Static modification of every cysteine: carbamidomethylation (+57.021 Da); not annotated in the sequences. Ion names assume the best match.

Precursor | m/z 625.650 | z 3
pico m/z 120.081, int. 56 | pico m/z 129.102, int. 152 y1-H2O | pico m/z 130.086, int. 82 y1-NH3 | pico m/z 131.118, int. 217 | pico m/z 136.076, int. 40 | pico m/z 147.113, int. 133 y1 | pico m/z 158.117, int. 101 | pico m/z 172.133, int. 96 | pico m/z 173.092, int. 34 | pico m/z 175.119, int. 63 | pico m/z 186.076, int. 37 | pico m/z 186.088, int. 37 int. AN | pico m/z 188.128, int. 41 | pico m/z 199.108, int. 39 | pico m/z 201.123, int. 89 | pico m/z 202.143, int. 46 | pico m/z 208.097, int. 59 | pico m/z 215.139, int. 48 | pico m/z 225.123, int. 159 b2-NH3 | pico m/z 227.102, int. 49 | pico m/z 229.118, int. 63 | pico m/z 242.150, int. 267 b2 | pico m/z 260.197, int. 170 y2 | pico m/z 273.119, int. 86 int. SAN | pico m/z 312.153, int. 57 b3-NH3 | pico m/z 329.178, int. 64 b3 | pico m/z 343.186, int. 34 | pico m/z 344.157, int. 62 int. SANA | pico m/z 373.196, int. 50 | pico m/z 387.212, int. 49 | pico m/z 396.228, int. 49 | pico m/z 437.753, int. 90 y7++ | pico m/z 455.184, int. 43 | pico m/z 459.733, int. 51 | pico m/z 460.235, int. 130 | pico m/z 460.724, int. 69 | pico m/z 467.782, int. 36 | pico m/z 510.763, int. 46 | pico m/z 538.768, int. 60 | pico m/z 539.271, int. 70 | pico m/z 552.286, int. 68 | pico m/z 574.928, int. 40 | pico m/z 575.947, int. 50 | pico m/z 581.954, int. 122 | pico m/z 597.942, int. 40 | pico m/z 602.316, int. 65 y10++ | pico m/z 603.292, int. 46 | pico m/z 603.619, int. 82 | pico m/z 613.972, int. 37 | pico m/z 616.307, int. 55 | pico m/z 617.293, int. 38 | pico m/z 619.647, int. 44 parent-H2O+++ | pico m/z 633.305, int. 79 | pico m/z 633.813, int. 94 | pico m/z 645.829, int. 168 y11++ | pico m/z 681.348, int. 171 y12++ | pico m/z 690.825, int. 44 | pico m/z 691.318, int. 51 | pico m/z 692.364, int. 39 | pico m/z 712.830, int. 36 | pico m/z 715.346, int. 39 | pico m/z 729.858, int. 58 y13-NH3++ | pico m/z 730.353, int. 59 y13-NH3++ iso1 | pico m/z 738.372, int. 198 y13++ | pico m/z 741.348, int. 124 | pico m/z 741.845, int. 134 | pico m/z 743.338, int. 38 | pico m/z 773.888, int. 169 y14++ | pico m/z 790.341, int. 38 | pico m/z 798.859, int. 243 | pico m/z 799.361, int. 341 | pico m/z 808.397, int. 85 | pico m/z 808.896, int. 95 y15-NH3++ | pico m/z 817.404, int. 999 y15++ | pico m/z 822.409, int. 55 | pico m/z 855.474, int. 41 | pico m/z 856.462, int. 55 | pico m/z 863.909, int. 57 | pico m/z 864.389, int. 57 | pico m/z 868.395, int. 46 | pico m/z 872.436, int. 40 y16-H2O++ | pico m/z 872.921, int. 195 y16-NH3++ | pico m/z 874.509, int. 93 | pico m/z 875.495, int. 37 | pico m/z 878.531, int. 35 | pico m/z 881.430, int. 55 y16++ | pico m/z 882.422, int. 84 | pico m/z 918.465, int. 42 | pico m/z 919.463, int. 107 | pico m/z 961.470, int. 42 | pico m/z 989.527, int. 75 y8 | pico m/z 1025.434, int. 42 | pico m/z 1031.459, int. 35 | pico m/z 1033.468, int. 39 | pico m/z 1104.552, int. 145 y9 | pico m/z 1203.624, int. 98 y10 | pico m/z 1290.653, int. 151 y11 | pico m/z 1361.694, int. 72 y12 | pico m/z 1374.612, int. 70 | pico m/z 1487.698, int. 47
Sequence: LQSANASVDDSRLEELK, probability 0.99
Modifications: none; Calculated monoisotopic mass: 1873.9381 Da; Intensity explained: 47%; Protein's organism: Homo sapiens; Precursor neutral mass: 1873.928 Da; Order taken from the database: S11-E15

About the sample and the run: Species: Homo sapiens. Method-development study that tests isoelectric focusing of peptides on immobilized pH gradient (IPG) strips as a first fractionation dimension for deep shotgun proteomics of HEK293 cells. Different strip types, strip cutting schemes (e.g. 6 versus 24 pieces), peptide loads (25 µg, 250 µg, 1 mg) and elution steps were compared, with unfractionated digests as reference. Tandem mass spectra were obtained by HCD.